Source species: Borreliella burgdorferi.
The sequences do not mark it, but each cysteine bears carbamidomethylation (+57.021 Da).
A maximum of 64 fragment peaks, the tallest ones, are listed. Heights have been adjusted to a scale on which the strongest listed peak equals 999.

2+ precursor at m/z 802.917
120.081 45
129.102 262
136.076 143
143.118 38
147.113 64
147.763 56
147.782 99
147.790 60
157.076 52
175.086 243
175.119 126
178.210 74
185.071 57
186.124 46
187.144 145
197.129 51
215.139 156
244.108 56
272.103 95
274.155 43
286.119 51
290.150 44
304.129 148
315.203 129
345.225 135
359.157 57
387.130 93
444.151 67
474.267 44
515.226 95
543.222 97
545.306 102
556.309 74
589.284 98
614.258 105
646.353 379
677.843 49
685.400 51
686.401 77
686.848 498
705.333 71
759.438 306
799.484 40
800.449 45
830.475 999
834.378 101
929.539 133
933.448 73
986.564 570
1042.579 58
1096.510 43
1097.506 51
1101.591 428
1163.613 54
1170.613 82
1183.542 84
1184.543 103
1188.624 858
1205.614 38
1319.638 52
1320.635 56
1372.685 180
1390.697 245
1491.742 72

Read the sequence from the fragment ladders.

The precursor at m/z 802.917, charge 2+, has a neutral mass of 1603.819 Da.

y ions, from the C-terminus, starting at water plus a proton (19.018):
y1 175.119: +156.101 = R
y3 345.225: +170.106 = a gap that fits A + V, or G + L/I (order open)
y4 474.267: +129.042 = E
y5 545.306: +71.039 = A
y6 646.353: +101.047 = T
y7 759.438: +113.085 = L/I
y8 830.475: +71.037 = A
y9 929.539: +99.064 = V
y10 986.564: +57.025 = G
y11 1101.591: +115.027 = D
y12 1188.624: +87.033 = S
y ion 1390.697: +202.073 = a gap that fits A + M, or D + S (order open)
y ion 1491.742: +101.045 = T
From the final y ion to the whole peptide (MH+): 113.08 = L/I

These singly charged ions give only part of the sequence: LT[202.073 Da]SDGVALTAE[170.106 Da]R. Read L as L or I.

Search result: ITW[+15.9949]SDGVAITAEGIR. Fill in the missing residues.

202.073 = W[+15.9949] (calculated 202.074)
170.106 = GI (calculated 170.106)
The peptide's calculated mass is 1603.821 Da.

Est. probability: 99%
Peak assignments: {"y1": 175.119, "a2": 187.144, "b2-H2O": 197.129, "b2": 215.139, "internal TW[+15.9949]-H2O": 286.119, "internal TW[+15.9949]": 304.129, "y3": 345.225, "internal SDGV": 359.157, "y4": 474.267, "y5": 545.306, "y6": 646.353, "y13-H2O++": 686.848, "y7": 759.438, "y8": 830.475, "y9": 929.539, "y10": 986.564, "y11": 1101.591, "y12-H2O": 1170.613, "y12": 1188.624, "y13-H2O": 1372.685, "y13": 1390.697, "y14": 1491.742}